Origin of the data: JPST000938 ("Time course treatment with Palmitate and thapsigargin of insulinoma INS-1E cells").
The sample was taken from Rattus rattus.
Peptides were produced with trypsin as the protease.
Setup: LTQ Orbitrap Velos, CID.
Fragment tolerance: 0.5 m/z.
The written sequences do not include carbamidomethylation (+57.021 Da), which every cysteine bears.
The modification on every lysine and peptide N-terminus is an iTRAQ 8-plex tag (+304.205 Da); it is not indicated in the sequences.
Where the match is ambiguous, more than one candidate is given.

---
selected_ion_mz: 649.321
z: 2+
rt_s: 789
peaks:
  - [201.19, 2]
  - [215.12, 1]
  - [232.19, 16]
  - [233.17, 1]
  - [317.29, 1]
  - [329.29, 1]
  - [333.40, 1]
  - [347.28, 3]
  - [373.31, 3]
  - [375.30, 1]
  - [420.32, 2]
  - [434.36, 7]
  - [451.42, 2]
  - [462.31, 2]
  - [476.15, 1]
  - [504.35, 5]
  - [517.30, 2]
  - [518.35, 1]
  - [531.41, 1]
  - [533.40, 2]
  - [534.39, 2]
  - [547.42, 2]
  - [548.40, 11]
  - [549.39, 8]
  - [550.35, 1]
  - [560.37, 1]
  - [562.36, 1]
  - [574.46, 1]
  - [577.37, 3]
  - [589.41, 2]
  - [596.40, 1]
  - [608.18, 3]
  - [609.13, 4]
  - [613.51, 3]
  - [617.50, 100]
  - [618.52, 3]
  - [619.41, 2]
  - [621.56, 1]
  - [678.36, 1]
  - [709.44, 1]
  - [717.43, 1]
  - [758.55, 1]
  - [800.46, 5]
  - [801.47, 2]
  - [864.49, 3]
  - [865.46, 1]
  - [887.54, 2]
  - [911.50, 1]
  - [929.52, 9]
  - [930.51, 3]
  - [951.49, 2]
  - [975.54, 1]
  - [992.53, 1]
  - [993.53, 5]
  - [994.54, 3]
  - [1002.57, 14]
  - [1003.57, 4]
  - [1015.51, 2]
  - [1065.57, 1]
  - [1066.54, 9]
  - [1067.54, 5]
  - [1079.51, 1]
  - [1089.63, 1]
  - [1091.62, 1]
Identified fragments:
mz,ion
232.19,y2 +GR
347.28,y3 +D
864.49,y7
434.36,b1 +E
1066.54,b6
865.46,y7 13C
1067.54,b6 13C
Top candidate: EM[Oxidation]QLEDGR
Reliability: 0.90
Modifications: oxidation on M2; Formula: C45[13C]7H88N15[15N]O20S; Bond coverage: 3 of 7; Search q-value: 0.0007; From protein: von Willebrand factor A domain-containing protein 8 (Vwa8, A0A0G2K3W1); Order taken from the database: M2-E5, G7-R8